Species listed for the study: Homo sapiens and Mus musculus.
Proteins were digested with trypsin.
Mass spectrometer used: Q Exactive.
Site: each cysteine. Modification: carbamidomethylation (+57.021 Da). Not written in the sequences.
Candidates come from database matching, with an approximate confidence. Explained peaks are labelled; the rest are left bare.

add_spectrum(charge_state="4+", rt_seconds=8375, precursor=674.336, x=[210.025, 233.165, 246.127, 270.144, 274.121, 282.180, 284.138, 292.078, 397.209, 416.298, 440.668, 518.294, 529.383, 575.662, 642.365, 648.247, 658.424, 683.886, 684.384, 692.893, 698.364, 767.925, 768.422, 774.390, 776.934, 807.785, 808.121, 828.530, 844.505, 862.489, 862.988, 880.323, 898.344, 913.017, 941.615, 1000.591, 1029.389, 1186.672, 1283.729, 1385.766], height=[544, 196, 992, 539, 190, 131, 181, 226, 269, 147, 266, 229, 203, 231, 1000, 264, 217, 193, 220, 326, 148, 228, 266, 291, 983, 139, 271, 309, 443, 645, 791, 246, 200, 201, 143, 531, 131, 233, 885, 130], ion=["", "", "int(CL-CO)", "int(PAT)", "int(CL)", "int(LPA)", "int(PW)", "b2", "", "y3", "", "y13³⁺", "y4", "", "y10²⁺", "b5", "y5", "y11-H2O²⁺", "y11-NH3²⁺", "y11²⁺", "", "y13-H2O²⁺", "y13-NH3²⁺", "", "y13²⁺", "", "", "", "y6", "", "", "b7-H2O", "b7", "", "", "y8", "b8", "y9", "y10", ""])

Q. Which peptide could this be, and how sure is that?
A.
1) MCLDQYSMLPATPWGVWEIIKR | confident

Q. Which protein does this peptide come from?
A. Bifunctional methylenetetrahydrofolate dehydrogenase/cyclohydrolase, mitochondrial (MTHFD2, P13995, Homo sapiens), residues 165 to 186; the same sequence is also encoded elsewhere (other genes: 1).

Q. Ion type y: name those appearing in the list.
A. y3, y4, y5, y6, y8, y9, y10, y11 and y13.

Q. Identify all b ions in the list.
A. b2, b5, b7 and b8.

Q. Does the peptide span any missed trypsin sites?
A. After K21; 1 in total.